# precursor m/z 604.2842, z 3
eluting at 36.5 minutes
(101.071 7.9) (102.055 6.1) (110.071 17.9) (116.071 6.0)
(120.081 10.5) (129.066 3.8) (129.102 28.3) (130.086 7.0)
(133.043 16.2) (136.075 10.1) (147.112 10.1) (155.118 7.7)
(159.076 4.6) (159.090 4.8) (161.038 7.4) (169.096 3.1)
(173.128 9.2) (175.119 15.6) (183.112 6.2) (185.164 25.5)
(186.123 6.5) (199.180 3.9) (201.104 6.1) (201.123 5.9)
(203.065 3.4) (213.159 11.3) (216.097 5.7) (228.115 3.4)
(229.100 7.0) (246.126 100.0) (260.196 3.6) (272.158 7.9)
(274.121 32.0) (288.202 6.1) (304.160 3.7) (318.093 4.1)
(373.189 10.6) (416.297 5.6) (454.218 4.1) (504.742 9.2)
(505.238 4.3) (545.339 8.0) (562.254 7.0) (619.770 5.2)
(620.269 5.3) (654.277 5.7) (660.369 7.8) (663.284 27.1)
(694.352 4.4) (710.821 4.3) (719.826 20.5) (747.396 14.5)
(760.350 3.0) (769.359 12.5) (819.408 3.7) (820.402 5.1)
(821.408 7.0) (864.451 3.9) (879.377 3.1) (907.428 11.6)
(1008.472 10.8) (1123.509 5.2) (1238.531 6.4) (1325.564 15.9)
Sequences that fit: {"C(cam)IVLSDDTC(cam)SDEKIR": 0.99}
Modified residues: carbamidomethylation on C1 and carbamidomethylation on C9 | Error: +3.9 ppm | Share of listed intensity explained: 68%
Fragment matches:
102.055	immonium E
133.043	a1
173.128	int. LS-28
175.119	y1
183.112	int. LS-18
185.164	int. IV-28
201.123	int. LS
203.065	int. SD
213.159	int. IV
246.126	a2
274.121	b2
288.202	y2
318.093	int. SDD
373.189	b3
416.297	y3
454.218	y7^2+
504.742	y8^2+
545.339	y4
562.254	y9^2+
619.770	y10^2+
620.269	y10^2+ isotope
654.277	y11-18^2+
660.369	y5
663.284	y11^2+
710.821	y12-18^2+
719.826	y12^2+
747.396	y6
760.350	y13-18^2+
769.359	y13^2+
907.428	y7
1008.472	y8
1123.509	y9
1238.531	y10
1325.564	y11

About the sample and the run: The sample comes from Homo sapiens. Recorded for this sample: material: ejaculated spermatozoa. Fragmentation: HCD.